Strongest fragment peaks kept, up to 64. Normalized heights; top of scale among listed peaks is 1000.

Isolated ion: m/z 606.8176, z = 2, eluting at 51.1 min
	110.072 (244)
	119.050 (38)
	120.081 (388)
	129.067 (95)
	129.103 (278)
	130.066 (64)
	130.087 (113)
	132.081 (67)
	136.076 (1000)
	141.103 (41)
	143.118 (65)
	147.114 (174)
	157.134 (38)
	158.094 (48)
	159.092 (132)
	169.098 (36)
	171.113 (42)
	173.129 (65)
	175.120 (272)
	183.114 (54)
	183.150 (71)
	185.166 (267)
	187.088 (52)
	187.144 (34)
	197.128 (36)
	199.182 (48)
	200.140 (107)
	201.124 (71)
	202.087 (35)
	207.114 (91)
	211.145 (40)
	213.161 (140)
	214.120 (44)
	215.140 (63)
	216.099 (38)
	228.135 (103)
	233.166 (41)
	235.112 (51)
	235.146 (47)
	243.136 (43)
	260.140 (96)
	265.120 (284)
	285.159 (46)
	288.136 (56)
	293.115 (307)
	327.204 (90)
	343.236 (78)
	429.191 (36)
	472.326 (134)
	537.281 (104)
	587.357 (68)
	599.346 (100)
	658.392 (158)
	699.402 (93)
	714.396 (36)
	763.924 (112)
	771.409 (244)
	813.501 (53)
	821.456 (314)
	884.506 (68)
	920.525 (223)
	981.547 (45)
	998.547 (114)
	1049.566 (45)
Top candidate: YEVYADLLAR (almost certain, 99%)
Formula: C56H85N13O17
Monoisotopic mass: 1211.6186 Da
Mass error: +1.7 ppm
Intensity explained: 38%
Cleavages seen: 7 of 9
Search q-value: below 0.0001
Stretches of unproven order: L7-A9
Fragment matches:
| m/z | ion |
|---|---|
| 175.120 | y1 +R |
| 472.326 | y4 +LLA |
| 587.357 | y5 +D |
| 658.392 | y6 +A |
| 821.456 | y7 +Y |
| 920.525 | y8 +V |
| 1049.566 | y9 +E |
| 293.115 | b2 +YE |
| 158.094 | y1-NH3 |
| 265.120 | a2 |
| 136.076 | Imm-Y |

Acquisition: The peptides result from digestion with trypsin. Dissociation method: HCD.